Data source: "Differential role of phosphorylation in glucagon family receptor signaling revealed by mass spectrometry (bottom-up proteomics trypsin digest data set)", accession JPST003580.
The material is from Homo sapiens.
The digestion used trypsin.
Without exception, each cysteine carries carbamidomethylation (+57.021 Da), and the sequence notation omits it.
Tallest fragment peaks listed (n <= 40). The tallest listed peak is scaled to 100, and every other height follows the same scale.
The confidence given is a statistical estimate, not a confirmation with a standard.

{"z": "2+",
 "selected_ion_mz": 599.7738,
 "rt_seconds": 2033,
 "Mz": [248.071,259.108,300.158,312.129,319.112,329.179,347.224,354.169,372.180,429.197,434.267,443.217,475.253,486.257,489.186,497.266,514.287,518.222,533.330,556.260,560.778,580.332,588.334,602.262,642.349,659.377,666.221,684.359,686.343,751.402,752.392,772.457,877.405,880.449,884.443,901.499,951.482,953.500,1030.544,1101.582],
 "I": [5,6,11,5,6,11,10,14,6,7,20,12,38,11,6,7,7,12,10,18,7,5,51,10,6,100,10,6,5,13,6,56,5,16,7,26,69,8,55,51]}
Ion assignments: {"248.071": "b2", "319.112": "b3", "347.224": "y3", "434.267": "y4", "533.330": "y5", "556.260": "y9++", "666.221": "b5", "751.402": "y6", "880.449": "y7", "951.482": "y8"}
Peptide candidates:
1. SCAEW[+31.9898]VSLSK | 0.90
Formula: C50H79N13O19S
Precursor mass error: -0.5 ppm
Share of listed intensity explained: 24%
Cleavages seen: 7 of 9
Protein: ATP synthase peripheral stalk subunit d, mitochondrial (ATP5PD, O75947)
Position in protein: 100-109
Species: Homo sapiens
Stretches of unproven order: L8-K10